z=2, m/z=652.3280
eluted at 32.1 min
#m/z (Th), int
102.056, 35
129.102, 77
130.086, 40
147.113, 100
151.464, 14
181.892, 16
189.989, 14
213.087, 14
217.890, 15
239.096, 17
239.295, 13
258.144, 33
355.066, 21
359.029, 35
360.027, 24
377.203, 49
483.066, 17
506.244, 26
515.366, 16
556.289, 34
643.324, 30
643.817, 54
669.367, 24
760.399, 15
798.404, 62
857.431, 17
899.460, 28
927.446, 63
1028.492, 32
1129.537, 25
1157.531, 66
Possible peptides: {"RAEAQLEETEK": "99%"}
Modifications: none
Formula: C53H90N16O22
Monoisotopic mass: 1302.6416 Da
Mass error: -0.1 ppm
Bond coverage: 6 of 10
Precursor neutral mass: 1302.641 Da
Order taken from the database: R1-Q5
Explained peaks:
- y1, 147.113
- y3, 377.203
- y4, 506.244
- b5, 556.289
- b6, 669.367
- b7, 798.404
- b8, 927.446
- b9, 1028.492
- b10, 1157.531
- y1-18, 129.102
- y1-17, 130.086
- y2-18, 258.144
- y10-18, 1129.537
- a8, 899.460
- parent-18^2+, 643.324
- parent-17^2+, 643.817
- imm. E, 102.056

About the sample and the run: Sample source (organism): Arabidopsis thaliana. Experimental condition: material: seedlings; time: 8 days growth, 6 h biotin labelling; medium: liquid medium; extract: streptavidin-purified biotinylated proteins, on-bead trypsin digest. Peptides were produced with trypsin as the protease. Recorded on Q Exactive Plus.